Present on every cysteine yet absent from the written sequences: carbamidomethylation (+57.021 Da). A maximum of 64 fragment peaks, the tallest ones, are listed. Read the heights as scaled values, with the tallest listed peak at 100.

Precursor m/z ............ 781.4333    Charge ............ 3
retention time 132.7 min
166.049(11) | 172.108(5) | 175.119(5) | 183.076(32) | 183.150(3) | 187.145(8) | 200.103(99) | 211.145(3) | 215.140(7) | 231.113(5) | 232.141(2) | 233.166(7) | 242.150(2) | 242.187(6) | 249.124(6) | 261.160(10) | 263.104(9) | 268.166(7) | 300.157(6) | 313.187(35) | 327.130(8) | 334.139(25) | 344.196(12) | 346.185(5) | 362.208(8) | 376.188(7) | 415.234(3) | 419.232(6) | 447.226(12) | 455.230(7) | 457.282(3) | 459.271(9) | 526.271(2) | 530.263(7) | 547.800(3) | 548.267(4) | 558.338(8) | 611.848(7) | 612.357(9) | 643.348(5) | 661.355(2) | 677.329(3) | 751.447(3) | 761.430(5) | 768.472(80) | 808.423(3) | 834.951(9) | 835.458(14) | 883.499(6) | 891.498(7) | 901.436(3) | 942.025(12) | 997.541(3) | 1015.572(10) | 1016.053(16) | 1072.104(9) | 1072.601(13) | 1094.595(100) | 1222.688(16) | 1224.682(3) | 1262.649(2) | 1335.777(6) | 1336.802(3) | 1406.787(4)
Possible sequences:
1. AQLFTIFDALKPNDPIVLNGR, probability 99%
Modified residues: none
Theoretical neutral mass: 2341.2794 Da
Precursor mass error: -0.6 ppm
Share of listed intensity explained: 86%
Backbone bonds with an ion: 17 of 20
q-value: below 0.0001
Taxon: Ruegeria pomeroyi
Precursor neutral mass: 2341.278 Da
Peaks accounted for: {"y1": 175.119, "y2": 232.141, "y3": 346.185, "y4": 459.271, "y5": 558.338, "y7": 768.472, "y8": 883.499, "y9": 997.541, "y10": 1094.595, "y10^2": 547.800, "y11": 1222.688, "y11^2": 611.848, "y12": 1335.777, "y14^2": 761.430, "y15^2": 834.951, "y16^2": 891.498, "y17^2": 942.025, "y18^2": 1015.572, "y19^2": 1072.104, "b2": 200.103, "b3": 313.187, "y7-17": 751.447, "b2-17": 183.076, "a2": 172.108, "int PI-28": 183.150, "int TI-28": 187.145, "int PI": 211.145, "int TI": 215.140, "int FT-18": 231.113, "int LF-28": 233.166, "int QL": 242.150, "int LK": 242.187, "int FT": 249.124, "int LF": 261.160, "int FD": 263.104, "int DAL": 300.157, "int PND": 327.130, "int FDA": 334.139, "int LFT-18": 344.196, "int LFT": 362.208, "int IFD": 376.188, "int IFDA": 447.226, "y15^2 isotope": 835.458, "y19^2 isotope": 1072.601}

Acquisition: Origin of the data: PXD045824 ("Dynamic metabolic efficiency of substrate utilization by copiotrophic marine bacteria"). The study's record names Alteromonas macleodii and Ruegeria pomeroyi DSS-3. The sample: strain: DSS-3; material: cells; medium: acetate. Cleaved with trypsin. Instrument of acquisition: Orbitrap Fusion.